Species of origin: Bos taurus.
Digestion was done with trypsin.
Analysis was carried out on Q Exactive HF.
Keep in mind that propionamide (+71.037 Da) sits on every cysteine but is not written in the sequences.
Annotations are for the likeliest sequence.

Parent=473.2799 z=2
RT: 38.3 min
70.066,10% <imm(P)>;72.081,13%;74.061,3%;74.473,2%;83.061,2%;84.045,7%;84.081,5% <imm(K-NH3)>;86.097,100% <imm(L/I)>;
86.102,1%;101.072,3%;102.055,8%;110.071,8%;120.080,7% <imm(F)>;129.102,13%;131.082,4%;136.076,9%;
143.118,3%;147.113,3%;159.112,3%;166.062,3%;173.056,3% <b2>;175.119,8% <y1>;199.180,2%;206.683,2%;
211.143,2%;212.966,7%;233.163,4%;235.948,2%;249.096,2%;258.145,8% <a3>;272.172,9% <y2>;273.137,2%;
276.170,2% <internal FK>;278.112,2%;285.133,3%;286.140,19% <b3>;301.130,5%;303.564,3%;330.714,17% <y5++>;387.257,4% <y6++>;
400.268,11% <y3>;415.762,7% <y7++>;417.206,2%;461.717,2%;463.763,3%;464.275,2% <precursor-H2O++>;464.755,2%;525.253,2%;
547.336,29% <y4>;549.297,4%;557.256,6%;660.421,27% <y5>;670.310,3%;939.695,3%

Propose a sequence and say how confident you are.
DGILFKPR
Estimated confidence: 0.99

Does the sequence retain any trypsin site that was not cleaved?
None present.